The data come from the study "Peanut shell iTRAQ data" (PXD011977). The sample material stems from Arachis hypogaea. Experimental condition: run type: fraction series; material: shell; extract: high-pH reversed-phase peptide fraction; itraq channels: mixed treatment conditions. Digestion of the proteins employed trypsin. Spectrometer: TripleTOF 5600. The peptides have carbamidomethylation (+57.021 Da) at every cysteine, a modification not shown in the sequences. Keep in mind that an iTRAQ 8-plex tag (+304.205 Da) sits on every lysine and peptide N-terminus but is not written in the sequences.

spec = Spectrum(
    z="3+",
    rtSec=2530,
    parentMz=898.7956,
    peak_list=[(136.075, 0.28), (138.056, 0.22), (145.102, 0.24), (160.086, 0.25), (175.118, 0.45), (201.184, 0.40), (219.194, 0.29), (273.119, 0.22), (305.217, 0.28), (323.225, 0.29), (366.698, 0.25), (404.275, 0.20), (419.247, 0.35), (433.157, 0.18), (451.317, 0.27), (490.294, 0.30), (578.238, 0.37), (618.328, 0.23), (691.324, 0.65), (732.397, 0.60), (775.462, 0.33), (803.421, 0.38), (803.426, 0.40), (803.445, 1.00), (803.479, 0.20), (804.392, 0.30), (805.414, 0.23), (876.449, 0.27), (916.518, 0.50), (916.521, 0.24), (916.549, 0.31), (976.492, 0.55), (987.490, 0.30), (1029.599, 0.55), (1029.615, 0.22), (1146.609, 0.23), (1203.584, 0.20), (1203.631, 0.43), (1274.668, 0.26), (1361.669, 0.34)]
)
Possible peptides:
1. NAQNAILSGCSAGGLTAILQCDR (0.99)
Formula: C103[13C]7H188N35[15N]O38S2
Mass error: +4.4 ppm
Explained intensity: 49%
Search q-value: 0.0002
Order not shown by the fragments: Q3-N4, S8-C10, G14-L15, T16-A17, Q20-D22
Peaks accounted for:
- 175.118: y1
- 273.119: y2-NH3
- 419.247: b1
- 433.157: y3-NH3
- 490.294: b2
- 578.238: y4
- 691.324: y5
- 732.397: b4
- 803.426: b5
- 804.392: y6
- 916.518: b6
- 976.492: y8
- 1029.599: b7
- 1146.609: y10
- 1203.631: y11
- 1274.668: y12
- 1361.669: y13